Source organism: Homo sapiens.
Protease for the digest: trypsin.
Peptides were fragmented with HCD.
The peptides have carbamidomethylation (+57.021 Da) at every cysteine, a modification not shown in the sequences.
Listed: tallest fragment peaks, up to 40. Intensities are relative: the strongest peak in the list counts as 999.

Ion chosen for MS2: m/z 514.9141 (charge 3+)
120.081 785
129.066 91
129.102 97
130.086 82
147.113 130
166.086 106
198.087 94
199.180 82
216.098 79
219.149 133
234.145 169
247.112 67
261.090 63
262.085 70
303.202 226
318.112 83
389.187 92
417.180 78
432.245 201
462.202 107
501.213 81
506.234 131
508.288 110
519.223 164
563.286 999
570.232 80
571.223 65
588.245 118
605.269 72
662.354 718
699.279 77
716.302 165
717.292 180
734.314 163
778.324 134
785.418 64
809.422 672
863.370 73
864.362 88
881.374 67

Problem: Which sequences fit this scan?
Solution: VM(ox)NTGSQFVMEGVK, firm

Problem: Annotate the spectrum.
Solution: 147.11 = y1 +K, 303.20 = y3 +GV, 432.25 = y4 +E, 563.29 = y5 +M, 662.35 = y6 +V, 809.42 = y7 +F, 247.11 = b2 +VM(ox), 462.20 = b4 +NT, 519.22 = b5 +G, 734.31 = b7 +SQ, 881.37 = b8 +F, 129.10 = y1-H2O, 130.09 = y1-NH3, 501.21 = b5-H2O, 588.25 = b6-H2O, 716.30 = b7-H2O, 717.29 = b7-NH3, 863.37 = b8-H2O, 864.36 = b8-NH3, 198.09 = internal NT-H2O, 216.10 = internal NT, 261.09 = internal ME, 262.09 = internal M(ox)N, 318.11 = internal MEG, 417.18 = internal VMEG, 120.08 = Imm-F

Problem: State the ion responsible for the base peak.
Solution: mz=563.286; ion=y5; description=the last 5 residues (MEGVK), charge 1+